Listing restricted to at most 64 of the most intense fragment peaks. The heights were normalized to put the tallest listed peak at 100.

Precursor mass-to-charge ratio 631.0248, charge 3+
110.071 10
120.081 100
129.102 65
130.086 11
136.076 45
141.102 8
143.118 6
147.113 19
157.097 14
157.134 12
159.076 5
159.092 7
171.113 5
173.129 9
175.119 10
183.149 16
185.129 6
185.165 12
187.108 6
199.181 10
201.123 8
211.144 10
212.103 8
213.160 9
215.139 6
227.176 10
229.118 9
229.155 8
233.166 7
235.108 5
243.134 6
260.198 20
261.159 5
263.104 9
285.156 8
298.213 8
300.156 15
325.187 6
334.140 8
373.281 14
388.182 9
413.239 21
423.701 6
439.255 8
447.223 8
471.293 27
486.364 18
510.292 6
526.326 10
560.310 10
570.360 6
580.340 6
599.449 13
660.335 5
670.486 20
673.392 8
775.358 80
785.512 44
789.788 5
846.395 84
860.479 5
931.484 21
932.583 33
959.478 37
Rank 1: LRDSSTDALFDAILLLK
How sure: 99%
Modified residues: none
Chemical formula: C85H143N21O27
Calculated mass: 1890.0462 Da
Error: +3.4 ppm
Intensity explained: 69%
Bonds covered: 11 of 16
Order not fixed by the main ion series: L1-T6
Peak assignments:
120.081: imm. F
846.395: b8
775.358: b7
129.102: y1-H2O
785.512: y7
959.478: b9
932.583: y8
413.239: int(DAIL)
931.484: a9
260.198: y2
670.486: y6
147.113: y1
486.364: y4
300.156: int(DAL)
373.281: y3
599.449: y5
157.134: int(AL-CO)
130.086: y1-NH3
227.176: int(IL)
199.181: int(IL-CO)
388.182: b7^2
263.104: int(FD)
447.223: int(DALF)
298.213: int(AIL)
334.140: int(FDA)
233.166: int(LF-CO)
423.701: b8^2
185.129: int(AL)
261.159: int(LF)
660.335: b6
235.108: int(FD-CO)

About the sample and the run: Digested with trypsin. For these measurements the instrument was Orbitrap Exploris 480 and fragmentation was done by HCD.